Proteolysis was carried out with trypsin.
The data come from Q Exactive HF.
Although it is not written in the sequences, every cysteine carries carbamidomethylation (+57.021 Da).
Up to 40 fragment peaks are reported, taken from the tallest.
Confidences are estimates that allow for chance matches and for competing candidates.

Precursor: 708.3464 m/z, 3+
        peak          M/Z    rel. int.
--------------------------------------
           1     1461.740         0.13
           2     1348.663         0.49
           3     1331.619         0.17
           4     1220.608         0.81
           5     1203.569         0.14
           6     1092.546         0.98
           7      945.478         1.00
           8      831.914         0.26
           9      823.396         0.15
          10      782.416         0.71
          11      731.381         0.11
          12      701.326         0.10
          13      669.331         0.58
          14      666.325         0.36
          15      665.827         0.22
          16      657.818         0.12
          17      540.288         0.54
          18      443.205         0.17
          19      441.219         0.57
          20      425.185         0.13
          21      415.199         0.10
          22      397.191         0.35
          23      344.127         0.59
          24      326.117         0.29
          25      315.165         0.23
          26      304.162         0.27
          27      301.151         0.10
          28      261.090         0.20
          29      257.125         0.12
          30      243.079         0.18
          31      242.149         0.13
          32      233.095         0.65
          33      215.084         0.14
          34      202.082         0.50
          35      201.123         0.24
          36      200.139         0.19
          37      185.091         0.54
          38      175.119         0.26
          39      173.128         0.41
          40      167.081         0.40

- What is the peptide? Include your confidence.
  EMTVSNIQQFYLEVHER [99%]

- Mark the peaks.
  y1 at 175.119; y2 at 304.162; y3 at 441.219; y4 at 540.288; y5 at 669.331; y6 at 782.416; y7 at 945.478; y8 at 1092.546; y9 at 1220.608; y10 at 1348.663; y11 at 1461.740; y11 2+ at 731.381; y13 2+ at 831.914; b2 at 261.090; y9-NH3 at 1203.569; y10-H2O 2+ at 665.827; y10-NH3 2+ at 666.325; y13-NH3 2+ at 823.396; b2-H2O at 243.079; b3-H2O at 344.127; a2 at 233.095; int TV-CO at 173.128; int TV at 201.123; int SN at 202.082; int IQ at 242.149; int QQ at 257.125; int VSN at 301.151; int SNI at 315.165

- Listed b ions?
  b2.

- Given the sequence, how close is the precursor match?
  The expected m/z is 708.3457, making the error +1.0 ppm.

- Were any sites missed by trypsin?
  Zero.

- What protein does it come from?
  DEAD-box ATP-dependent RNA helicase CshA (cshA, A0ABM5M4I0), residues 210 to 226.